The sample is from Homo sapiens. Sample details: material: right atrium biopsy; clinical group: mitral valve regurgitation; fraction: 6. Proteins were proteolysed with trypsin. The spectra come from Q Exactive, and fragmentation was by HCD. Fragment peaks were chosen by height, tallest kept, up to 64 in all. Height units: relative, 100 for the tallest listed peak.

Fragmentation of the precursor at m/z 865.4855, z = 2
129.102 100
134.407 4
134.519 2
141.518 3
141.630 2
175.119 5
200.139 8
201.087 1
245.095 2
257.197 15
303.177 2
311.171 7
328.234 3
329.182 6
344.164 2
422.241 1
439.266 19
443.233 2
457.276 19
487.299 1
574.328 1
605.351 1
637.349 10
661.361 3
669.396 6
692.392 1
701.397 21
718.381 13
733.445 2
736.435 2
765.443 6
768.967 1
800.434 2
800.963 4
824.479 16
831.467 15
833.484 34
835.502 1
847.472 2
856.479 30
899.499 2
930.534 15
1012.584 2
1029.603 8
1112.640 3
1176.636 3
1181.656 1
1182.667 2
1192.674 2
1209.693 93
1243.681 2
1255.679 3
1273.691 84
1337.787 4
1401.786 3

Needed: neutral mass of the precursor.
The m/z less the proton mass (1.00728), all multiplied by 2, is 1728.956 Da.

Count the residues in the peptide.
Number of residues: 16.

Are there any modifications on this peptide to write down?
Yes. To be listed: oxidation on M6.

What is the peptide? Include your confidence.
EAKKPM[+15.9949]VVLGSSALQR
Reliability: high

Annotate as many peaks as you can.
175.119 = y1+ | 200.139 = int(AK) | 201.087 = b2+ | 245.095 = int(PM[+15.9949]) | 257.197 = int(KK) | 303.177 = y2+ | 311.171 = b3-H2O+ | 328.234 = int(AKK) | 329.182 = b3+ | 344.164 = int(PM[+15.9949]V) | 439.266 = b4-H2O+ | 443.233 = int(PM[+15.9949]VV) | 457.276 = b4+ | 487.299 = y4+ | 574.328 = y5+ | 605.351 = y12-CH4SO++ | 637.349 = y12++ | 661.361 = y6+ | 669.396 = y13-CH4SO++ | 692.392 = y13-H2O++ | 701.397 = y13++ | 718.381 = y7+ | 733.445 = y14-CH4SO++ | 736.435 = b7-CH4SO+ | 765.443 = y14++ | 768.967 = y15-CH4SO++ | 800.434 = b7+ | 800.963 = y15++ | 831.467 = y8+ | 833.484 = parent-CH4SO++ | 835.502 = b8-CH4SO+ | 856.479 = parent-H2O++ | 899.499 = b8+ | 930.534 = y9+ | 1012.584 = b9+ | 1029.603 = y10+ | 1112.640 = y11-CH4SO+ | 1176.636 = y11+ | 1209.693 = y12-CH4SO+ | 1255.679 = y12-H2O+ | 1273.691 = y12+ | 1337.787 = y13-CH4SO+ | 1401.786 = y13+

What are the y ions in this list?
y1, y2, y4, y5, y6, y7, y8, y9, y10, y11, y12, y13, y14 and y15.